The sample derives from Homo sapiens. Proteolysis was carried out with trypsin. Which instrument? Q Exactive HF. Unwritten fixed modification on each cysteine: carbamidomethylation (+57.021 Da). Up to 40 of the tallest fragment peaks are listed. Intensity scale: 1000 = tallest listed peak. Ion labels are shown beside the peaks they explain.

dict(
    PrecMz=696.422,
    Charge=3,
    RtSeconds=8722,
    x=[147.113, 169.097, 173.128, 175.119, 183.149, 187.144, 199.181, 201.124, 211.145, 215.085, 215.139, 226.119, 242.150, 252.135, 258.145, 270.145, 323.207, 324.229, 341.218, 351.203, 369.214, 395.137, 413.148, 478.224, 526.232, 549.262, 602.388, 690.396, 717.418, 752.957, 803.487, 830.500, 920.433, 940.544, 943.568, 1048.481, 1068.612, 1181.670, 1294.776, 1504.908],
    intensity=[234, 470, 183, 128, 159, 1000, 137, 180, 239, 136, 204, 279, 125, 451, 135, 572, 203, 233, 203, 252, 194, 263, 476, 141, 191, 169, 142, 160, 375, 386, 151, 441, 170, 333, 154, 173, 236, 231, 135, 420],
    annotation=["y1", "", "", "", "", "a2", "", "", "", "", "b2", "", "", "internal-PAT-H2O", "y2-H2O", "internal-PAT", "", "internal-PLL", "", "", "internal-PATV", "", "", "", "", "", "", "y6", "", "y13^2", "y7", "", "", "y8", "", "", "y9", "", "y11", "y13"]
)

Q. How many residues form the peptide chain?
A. Length: 19 residues.

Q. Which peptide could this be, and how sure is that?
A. TLPATVPLLLQHILSTLEK
Assignment confidence: very high

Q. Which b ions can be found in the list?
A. b2.

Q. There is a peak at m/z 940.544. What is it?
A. m/z 940.544, ion y8, the last 8 residues (HILSTLEK), charge 1+.